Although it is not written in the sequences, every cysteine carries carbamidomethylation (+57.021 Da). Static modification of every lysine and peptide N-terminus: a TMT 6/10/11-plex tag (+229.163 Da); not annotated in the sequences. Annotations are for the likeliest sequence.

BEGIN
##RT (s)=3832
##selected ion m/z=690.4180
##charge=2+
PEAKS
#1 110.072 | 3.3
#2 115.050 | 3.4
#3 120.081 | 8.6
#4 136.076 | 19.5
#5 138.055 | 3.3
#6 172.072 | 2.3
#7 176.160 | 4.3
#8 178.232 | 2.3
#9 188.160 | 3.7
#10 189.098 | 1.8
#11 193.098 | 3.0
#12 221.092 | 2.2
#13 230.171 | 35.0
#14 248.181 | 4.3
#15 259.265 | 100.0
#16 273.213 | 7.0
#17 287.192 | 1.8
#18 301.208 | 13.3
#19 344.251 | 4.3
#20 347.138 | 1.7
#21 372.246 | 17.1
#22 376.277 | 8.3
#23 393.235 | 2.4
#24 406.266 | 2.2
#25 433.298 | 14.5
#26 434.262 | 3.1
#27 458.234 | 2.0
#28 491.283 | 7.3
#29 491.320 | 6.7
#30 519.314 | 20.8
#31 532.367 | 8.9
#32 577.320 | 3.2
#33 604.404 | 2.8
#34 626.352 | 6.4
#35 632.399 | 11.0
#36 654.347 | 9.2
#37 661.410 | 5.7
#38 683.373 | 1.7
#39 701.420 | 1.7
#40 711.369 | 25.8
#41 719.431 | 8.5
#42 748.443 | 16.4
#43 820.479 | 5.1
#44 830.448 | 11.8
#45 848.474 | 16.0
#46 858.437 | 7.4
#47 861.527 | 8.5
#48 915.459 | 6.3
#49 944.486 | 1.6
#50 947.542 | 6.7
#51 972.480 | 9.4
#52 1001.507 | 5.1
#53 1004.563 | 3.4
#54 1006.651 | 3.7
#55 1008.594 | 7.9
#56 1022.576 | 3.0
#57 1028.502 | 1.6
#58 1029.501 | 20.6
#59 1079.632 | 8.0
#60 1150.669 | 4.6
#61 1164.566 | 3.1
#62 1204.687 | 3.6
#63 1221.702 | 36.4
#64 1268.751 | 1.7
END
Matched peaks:
120.081	imm. F
230.171	cleaved tag
273.213	a1
301.208	b1
344.251	a2
372.246	b2
376.277	y1
433.298	y2
491.320	a3
519.314	b3
532.367	y3
604.404	a4
632.399	b4
661.410	y4
701.420	b5-H2O
719.431	b5
748.443	y5
820.479	a6
848.474	b6
861.527	y6
947.542	b7
1004.563	b8
1008.594	y7
1079.632	y8
Match: AAFLSEVGK
Chance of being right: 99%
PTMs: only the fixed ones | Formula: C58[13C]8H108N12[15N]2O17 | Precursor mass error: -0.8 ppm | Explained intensity: 42% | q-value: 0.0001 | Protein's organism: Bacillus subtilis | Stretches of unproven order: none

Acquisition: Sample source (organism): Bacillus subtilis PY79. Sample details: strain: PY79; material: mature spores; extract: high pH reversed-phase peptide fraction; fraction: 6. For digestion, trypsin was used. Instrument = Orbitrap Fusion.